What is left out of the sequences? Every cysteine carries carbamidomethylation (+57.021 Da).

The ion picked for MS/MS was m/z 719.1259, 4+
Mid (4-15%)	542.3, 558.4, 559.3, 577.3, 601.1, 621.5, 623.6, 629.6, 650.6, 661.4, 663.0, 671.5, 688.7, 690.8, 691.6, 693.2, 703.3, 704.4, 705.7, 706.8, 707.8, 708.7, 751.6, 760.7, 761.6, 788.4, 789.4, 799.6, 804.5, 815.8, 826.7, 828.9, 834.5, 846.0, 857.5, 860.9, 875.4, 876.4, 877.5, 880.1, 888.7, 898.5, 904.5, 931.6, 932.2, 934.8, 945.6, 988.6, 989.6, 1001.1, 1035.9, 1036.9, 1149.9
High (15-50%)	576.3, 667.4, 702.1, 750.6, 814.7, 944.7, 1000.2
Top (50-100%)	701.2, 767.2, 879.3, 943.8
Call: QGQYVPMAIEEQVTVIYAGVKGHLDK, probability 0.90
PTMs: none
Theoretical neutral mass: 2872.4793 Da
Mass error: -1.7 ppm
Backbone bonds with an ion: 9 of 25
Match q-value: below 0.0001
Annotated peaks: 767.2 y21+++; 943.8 y17++; 879.3 y16++; 701.2 y13++; 576.3 b5; 814.7 y15++; 667.4 y18+++; 1000.2 y18++; 750.6 y14++; 875.4 b8; 1035.9 y19++; 650.6 y12++; 559.3 b5-NH3 or b10++; 804.5 b7; 1149.9 y21++; 558.4 b5-H2O; 577.3 b5 isotope; 876.4 b8 isotope; 988.6 b9

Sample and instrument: This sample is of Magallana gigas origin. Experimental condition: material: gill mitochondria; extract: phosphoprotein-enriched mitochondrial proteins. Protease for the digest: trypsin. Fragment masses are of low resolution, good to about 0.5 m/z.